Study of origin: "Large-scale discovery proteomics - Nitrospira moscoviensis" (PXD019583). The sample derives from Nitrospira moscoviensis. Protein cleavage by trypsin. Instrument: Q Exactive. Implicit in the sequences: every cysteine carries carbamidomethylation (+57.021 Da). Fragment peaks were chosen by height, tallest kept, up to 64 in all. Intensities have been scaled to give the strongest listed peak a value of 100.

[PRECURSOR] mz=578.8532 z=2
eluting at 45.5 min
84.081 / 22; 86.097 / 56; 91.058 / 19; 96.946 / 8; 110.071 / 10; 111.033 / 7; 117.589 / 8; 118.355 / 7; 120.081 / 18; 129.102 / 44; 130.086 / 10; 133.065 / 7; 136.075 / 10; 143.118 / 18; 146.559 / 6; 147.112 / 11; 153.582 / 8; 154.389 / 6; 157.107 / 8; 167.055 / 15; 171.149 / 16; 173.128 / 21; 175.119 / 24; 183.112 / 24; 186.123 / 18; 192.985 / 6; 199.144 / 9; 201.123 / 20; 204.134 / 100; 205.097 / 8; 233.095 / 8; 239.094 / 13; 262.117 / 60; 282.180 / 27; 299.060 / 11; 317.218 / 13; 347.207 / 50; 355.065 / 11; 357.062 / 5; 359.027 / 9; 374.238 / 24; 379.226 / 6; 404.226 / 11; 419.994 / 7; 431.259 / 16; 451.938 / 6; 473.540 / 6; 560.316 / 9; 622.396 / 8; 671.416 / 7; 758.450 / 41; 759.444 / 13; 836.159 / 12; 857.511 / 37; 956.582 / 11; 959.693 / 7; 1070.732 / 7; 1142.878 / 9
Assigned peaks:
immonium L/I	86.097
y1-H2O	157.107
a2	173.128
y1	175.119
b2-H2O	183.112
b2	201.123
b3-H2O	282.180
y6	671.416
y7	758.450
y8	857.511
y9	956.582
Best candidate: VTVVSANVIVR, 99%
Precursor mass error: -4.9 ppm | Intensity explained: 28% | Measured neutral mass: 1155.692 Da | Stretches of unproven order: V1-T2, A6-V10